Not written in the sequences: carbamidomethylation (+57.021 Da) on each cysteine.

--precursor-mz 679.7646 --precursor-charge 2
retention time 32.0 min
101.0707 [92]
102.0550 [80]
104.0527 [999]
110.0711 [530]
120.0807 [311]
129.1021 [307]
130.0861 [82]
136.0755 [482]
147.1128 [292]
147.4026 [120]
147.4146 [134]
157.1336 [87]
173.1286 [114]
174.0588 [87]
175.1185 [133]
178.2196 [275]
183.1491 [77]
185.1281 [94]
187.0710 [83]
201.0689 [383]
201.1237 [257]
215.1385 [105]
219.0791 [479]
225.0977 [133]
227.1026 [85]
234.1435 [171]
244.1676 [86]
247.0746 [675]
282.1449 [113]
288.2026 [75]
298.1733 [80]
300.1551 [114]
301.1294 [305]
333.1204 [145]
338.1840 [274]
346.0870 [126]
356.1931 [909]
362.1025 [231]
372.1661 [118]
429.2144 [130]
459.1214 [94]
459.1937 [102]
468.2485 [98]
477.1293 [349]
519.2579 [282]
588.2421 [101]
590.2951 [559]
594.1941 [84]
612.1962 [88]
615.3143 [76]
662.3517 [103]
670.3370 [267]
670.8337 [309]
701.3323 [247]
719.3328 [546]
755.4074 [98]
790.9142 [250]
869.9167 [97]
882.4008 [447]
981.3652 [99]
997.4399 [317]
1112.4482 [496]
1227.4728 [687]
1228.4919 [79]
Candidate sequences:
#1 MDDDYEAYHSL (confidence 99%)
Mods: none; Mass error: +1.0 ppm; Intensity explained: 57%; Bond coverage: 7 of 10; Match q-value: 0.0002; Observed mass: 1357.515 Da; Residues the ladder does not order: M1-D2, H9-L11
Assignments: Imm-E 102.06, Imm-M 104.05, Imm-H 110.07, Imm-Y 136.08, y2-H2O 201.12, a2 219.08, internal HS 225.10, b2 247.07, internal YH 301.13, y3-H2O 338.18, internal DDD 346.09, y3 356.19, b3 362.10, internal AYH 372.17, b4-H2O 459.12, internal AYHS 459.19, b4 477.13, y4 519.26, y5 590.30, y6-H2O 701.33, y6 719.33, y7 882.40, y9 1112.45

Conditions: Sample details: run type: standard; material: synthetic tryptic peptide pool. Mass spectrometer: Orbitrap Fusion ETD. Fragmentation method: HCD. Sample: chemically synthesised peptides.